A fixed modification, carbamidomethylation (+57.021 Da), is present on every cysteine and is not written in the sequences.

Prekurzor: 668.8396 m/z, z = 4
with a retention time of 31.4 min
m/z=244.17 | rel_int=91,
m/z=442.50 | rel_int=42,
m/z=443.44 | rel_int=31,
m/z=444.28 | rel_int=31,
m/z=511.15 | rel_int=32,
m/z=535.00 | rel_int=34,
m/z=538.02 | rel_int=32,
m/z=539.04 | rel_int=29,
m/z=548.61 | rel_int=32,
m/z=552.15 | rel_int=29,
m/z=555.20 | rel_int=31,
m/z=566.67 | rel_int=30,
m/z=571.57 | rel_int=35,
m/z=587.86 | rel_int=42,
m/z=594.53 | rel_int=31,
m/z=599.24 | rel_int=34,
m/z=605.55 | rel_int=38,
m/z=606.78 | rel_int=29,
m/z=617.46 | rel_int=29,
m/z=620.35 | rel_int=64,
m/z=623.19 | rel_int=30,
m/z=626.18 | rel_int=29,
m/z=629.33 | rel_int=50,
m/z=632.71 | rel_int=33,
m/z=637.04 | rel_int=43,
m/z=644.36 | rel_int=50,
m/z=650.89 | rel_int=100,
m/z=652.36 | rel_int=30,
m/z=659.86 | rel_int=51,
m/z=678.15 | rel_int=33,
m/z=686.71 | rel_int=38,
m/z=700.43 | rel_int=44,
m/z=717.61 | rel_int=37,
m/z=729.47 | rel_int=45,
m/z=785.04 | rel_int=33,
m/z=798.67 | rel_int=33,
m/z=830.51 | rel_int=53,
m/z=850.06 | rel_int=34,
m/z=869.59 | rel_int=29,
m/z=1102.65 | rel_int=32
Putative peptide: KAGGGGSNATTLSHPGFGTSGGSSNKLPK
Estimated confidence: 0.90
Chemical formula: C112H182N36O40 | Precursor error: -0.8 ppm | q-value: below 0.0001 | Protein's organism: Mus musculus | Residues whose order the peaks leave open: K1-N8, T10-S13, P15-T19, G22-L27, P28-K29
Fragment ions: 244.17 is y2, 444.28 is y9++, 552.15 is b13++, 620.35 is b14++, 629.33 is b8, 700.43 is b9, 717.61 is y15++, 830.51 is y8, 850.06 is b19++, 869.59 is y9-H2O, 1102.65 is b13

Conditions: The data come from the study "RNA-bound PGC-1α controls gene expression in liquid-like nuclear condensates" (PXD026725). Taxonomy: Mus musculus. The protease used was trypsin. The fragment scans are low resolution (about ±0.5 m/z).